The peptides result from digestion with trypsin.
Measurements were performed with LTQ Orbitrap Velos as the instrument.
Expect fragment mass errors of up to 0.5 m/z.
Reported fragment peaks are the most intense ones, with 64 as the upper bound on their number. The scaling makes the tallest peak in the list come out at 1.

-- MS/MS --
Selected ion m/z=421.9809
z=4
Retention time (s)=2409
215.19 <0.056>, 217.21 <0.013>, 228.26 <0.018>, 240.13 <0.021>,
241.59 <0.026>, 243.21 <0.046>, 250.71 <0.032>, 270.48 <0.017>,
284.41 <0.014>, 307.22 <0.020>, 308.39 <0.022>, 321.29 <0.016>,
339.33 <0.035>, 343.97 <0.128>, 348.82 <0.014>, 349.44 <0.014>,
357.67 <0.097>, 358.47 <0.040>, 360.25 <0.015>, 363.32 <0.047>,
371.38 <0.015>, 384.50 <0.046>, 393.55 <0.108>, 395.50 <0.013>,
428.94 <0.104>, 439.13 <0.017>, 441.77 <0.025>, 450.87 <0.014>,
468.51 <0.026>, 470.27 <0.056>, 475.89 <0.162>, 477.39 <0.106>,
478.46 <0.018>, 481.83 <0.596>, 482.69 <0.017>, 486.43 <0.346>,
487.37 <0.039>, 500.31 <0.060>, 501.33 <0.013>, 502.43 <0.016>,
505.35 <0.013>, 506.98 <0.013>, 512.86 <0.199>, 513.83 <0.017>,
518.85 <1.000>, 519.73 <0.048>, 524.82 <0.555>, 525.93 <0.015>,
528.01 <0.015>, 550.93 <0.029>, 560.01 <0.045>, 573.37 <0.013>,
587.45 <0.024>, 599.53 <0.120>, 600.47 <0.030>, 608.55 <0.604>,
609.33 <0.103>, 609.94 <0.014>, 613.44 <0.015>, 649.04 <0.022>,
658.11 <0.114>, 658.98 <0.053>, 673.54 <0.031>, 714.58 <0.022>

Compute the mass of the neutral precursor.
M = (m/z − 1.00728) × 4 = 1683.894 Da.

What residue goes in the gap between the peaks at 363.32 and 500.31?
The separation is 136.99, consistent with histidine (H) at residue mass 137.06.

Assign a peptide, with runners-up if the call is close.
IEKVPFDAATLHTSR
Certainty: secure, 99%

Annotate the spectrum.
a2 (215.19), b2 (243.21), b6++ or y6++ (357.67), y3 (363.32), y7++ (393.55), y8++ (428.94), b4 (470.27), b9-H2O++ or y9-H2O++ (477.39), y13+++ (481.83), y9++ or b9++ (486.43), y4 (500.31), y4 13C (501.33), y14+++ (524.82), y10++ (560.01), y11-H2O++ (599.53), y11++ (608.55), y12++ (658.11)